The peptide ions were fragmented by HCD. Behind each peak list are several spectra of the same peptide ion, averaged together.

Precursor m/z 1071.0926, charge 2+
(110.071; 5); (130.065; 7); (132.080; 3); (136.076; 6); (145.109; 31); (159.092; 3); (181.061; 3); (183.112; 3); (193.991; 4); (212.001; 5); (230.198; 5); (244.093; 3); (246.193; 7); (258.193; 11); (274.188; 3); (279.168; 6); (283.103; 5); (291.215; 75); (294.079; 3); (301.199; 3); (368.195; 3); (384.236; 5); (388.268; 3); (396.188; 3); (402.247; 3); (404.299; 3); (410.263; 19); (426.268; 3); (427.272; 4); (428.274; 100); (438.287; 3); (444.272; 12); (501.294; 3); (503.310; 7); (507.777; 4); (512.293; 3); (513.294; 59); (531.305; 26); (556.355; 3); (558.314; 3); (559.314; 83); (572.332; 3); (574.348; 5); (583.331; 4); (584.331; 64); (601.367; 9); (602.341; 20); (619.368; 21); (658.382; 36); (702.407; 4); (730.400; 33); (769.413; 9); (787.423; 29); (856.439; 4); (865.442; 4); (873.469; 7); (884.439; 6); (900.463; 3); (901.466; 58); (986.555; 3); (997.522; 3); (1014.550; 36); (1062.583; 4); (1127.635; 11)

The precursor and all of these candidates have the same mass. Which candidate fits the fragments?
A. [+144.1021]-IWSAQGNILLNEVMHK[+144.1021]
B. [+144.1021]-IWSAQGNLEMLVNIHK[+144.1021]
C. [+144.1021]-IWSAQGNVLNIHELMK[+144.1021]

A - [+144.1021]-IWSAQGNILLNEVMHK[+144.1021].

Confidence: very high
Peak annotations:
imm H	110.071
cleaved tag	145.109
imm W	159.092
a1	230.198
internal-NE	244.093
b1	258.193
y1-NH3	274.188
y1	291.215
y2-H2O	410.263
y2	428.274
b2	444.272
a3	503.310
b3-H2O	513.294
b3	531.305
y3	559.314
a4	574.348
b4-H2O	584.331
b4	602.341
y4	658.382
a5	702.407
b5	730.400
b6-H2O	769.413
b6	787.423
a7	873.469
b7-NH3	884.439
b7	901.466
a8	986.555
b8-NH3	997.522
b8	1014.550
parent-NH3²⁺	1062.583
b9	1127.635